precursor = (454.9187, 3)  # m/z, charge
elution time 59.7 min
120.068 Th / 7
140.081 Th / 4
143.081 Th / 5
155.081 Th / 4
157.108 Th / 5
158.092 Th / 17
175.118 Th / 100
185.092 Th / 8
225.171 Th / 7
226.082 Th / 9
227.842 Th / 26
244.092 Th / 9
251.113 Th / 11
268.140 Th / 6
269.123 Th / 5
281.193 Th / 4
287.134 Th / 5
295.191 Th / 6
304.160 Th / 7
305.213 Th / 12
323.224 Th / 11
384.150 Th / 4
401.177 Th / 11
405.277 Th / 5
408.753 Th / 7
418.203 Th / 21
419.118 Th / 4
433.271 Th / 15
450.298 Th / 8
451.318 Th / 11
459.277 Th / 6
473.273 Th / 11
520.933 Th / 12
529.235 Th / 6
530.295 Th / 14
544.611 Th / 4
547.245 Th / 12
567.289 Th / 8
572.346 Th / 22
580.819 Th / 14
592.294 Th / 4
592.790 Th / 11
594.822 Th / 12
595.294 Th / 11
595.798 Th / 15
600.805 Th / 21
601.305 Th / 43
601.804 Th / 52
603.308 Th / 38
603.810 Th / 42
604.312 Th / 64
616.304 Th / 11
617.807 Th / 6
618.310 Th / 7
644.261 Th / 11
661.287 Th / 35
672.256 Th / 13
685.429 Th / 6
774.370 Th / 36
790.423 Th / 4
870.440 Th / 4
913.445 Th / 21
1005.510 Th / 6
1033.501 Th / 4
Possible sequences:
1. [TMTpro]-QRLNENER [high]
PTMs: a TMTpro tag on the N-terminus
Molecular formula: C49[13C]7H96N18[15N]2O19
Intensity explained: 44%
From protein: Tyrosine-protein phosphatase non-receptor type 2 (PTPN2, P17706)
Identified fragments: 157.108 (y1-H2O), 158.092 (y1-NH3), 175.118 (y1), 226.082 (internal NE-H2O), 244.092 (internal NE), 287.134 (y2-NH3), 295.191 (b2++), 304.160 (y2), 305.213 (whole tag), 401.177 (y3-NH3), 405.277 (a1), 408.753 (b4++), 418.203 (y3), 433.271 (b1), 473.273 (b5++), 529.235 (y4-H2O), 530.295 (b6++), 547.245 (y4), 572.346 (b2-NH3), 594.822 (b7++), 644.261 (y5-NH3), 661.287 (y5), 685.429 (b3-NH3), 774.370 (y6), 913.445 (y7-NH3)

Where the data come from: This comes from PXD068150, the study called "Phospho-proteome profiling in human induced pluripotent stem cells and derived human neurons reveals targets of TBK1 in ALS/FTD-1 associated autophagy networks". The specimen is from Homo sapiens. Conditions of this sample: method: TMTpro 18-plex, Orbitrap HCD MS2. The digesting enzyme was trypsin. Fragmentation was carried out by HCD.